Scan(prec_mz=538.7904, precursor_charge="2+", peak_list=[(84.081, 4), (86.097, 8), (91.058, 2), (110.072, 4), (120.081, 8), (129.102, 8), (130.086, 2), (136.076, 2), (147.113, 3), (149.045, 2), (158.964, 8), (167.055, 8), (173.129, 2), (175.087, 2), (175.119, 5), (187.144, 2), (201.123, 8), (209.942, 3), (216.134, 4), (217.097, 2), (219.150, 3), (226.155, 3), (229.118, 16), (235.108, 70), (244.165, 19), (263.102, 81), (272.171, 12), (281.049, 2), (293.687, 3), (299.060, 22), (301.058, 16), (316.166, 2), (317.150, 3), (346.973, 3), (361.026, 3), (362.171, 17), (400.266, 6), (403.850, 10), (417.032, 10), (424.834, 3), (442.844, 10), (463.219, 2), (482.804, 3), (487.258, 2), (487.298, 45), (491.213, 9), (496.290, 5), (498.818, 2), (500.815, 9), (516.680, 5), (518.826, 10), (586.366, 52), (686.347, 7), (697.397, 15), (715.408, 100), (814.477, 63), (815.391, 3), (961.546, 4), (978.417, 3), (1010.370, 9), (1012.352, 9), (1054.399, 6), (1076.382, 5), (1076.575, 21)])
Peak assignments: y1 +R at 175.12; y2 +P at 272.17; y3 +K at 400.27; y4 +S at 487.30; y5 +V at 586.37; y5²⁺ at 293.69; y6 +E at 715.41; y7 +V at 814.48; y8 +F at 961.55; b2 +DF at 263.10; b3 +V at 362.17; b4 +E at 491.21; y6-H2O at 697.40; a2 at 235.11; a4 at 463.22; prec at 1076.58; internal VE-CO at 201.12; internal SK at 216.13; internal KP at 226.16; internal VE at 229.12; K-NH3 immonium at 84.08; F immonium at 120.08
Peptide call: DFVEVSKPR (almost certain)
Mods: none
Calculated mass: 1075.5662 Da
Precursor error: +0.0 ppm
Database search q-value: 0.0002
From protein: Protoheme IX farnesyltransferase (ctaB-1, A0A060HMV6)
Protein's organism: Nitrososphaera viennensis
Neutral mass: 1075.566 Da

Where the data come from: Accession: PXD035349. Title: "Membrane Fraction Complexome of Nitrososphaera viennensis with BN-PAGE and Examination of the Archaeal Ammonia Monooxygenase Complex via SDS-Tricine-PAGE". The analysed material came from Nitrososphaera viennensis EN76. Sample conditions: strain: EN76; material: membrane fraction; medium: freshwater medium with ammonium chloride and pyruvate; setting: continuous bioreactor culture; extract: n-dodecyl-beta-D-maltoside solubilised membrane proteins, gel bands. The digesting enzyme was trypsin. Mass spectrometer: Q Exactive HF. The peak lists were processed by MaxQuant, which moves fragments of known charge to their 1+ m/z.